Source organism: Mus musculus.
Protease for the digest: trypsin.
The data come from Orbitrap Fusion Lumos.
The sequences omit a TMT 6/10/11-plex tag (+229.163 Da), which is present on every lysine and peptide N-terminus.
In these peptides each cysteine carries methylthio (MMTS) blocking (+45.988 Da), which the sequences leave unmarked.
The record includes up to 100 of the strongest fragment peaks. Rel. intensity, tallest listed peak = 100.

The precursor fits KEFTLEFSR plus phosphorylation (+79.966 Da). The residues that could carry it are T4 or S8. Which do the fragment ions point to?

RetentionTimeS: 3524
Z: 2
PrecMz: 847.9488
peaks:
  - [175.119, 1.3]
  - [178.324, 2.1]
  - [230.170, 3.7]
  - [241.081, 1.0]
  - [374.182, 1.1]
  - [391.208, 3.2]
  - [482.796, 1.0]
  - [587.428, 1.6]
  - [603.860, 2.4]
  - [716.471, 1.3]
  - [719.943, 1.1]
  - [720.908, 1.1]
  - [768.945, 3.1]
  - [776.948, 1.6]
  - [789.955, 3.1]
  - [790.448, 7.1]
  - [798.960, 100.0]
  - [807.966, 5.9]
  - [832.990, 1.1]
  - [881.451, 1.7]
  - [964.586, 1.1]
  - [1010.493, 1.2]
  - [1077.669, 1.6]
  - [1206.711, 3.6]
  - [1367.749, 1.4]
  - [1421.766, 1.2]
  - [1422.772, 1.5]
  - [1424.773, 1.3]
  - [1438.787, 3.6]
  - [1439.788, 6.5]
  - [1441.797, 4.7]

There is a fit between b6^2 at 603.860, b5 at 1077.669 and b6 at 1206.711 and S8, and none between b6^2 at 603.860, b5 at 1077.669 and b6 at 1206.711 and T4. Site: S8. Peptide: KEFTLEFS(ph)R.

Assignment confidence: 0.99
Peak labels:
  175.119 y1
  230.170 tag ion
  391.208 y3-H3PO4
  482.796 b4^2
  587.428 b1
  603.860 b6^2
  716.471 b2
  798.960 p-H3PO4^2
  881.451 y7-H3PO4
  964.586 b4
  1010.493 y8-H3PO4
  1077.669 b5
  1206.711 b6